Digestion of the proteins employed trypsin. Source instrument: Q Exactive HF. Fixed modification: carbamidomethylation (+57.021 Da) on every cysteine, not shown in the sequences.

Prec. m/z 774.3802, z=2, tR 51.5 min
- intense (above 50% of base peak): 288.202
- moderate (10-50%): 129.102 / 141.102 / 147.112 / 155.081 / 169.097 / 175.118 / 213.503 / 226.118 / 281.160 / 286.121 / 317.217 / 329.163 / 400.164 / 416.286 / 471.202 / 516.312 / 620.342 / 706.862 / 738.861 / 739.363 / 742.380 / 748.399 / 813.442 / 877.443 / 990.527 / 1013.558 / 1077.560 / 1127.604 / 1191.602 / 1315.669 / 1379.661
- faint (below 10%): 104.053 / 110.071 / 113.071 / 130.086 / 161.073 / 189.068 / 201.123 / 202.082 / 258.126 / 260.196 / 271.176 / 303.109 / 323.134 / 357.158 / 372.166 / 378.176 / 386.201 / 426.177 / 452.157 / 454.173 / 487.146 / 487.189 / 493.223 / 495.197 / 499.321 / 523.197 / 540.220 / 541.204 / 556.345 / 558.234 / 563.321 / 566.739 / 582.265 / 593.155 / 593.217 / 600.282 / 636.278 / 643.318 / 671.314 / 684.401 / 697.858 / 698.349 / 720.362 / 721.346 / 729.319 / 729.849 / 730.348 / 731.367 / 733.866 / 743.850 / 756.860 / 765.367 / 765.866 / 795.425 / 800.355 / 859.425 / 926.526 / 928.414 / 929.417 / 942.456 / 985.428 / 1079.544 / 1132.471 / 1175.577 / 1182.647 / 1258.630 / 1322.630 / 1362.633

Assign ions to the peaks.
{"104.053": "Imm-M", "129.102": "y_1-H2O", "130.086": "y_1-NH3", "141.102": "a_2", "147.112": "y_1", "155.081": "PG internal", "161.073": "GM-CO internal", "169.097": "b_2", "189.068": "GM internal", "201.123": "SL internal", "202.082": "NS internal", "226.118": "b_3", "260.196": "y_2", "286.121": "PGM internal", "303.109": "GMN internal", "317.217": "y_3", "329.163": "a_4", "357.158": "b_4", "400.164": "PGMN internal", "416.286": "y_4", "454.173": "b_5-NH3", "471.202": "b_5", "499.321": "y_5-CH4SO", "540.220": "b_6-H2O", "541.204": "b_6-NH3", "556.345": "y_6-CH4SO", "558.234": "b_6", "563.321": "y_5", "600.282": "PGMNSL internal", "620.342": "y_6", "643.318": "a_7", "671.314": "b_7", "684.401": "y_7-CH4SO", "706.862": "y_14-CH4SO++", "729.849": "y_14-H2O++", "730.348": "y_14-NH3++", "731.367": "y_7-NH3", "738.861": "y_14++", "739.363": "y_14++ isotope", "742.380": "precursor-CH4SO++", "748.399": "y_7", "765.367": "precursor-H2O++", "765.866": "precursor-NH3++", "800.355": "b_8", "813.442": "y_8-CH4SO", "859.425": "y_8-H2O", "877.443": "y_8", "926.526": "y_9-CH4SO", "928.414": "b_9", "929.417": "b_9 isotope", "990.527": "y_9", "1013.558": "y_10-CH4SO", "1077.560": "y_10", "1127.604": "y_11-CH4SO", "1132.471": "b_11", "1191.602": "y_11", "1315.669": "y_13-CH4SO", "1322.630": "y_12", "1362.633": "y_13-NH3", "1379.661": "y_13"}

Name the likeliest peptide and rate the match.
APGMNSLEQGM[Oxidation]VGLK [99%]

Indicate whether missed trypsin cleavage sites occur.
Missed sites: 0.

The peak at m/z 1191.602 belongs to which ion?
The peak at m/z 1191.602 comes from y_11, that is, the last 11 residues (NSLEQGMVGLK), charge 1+.

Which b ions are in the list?
b2, b3, b4, b5, b6, b7, b8, b9 and b11.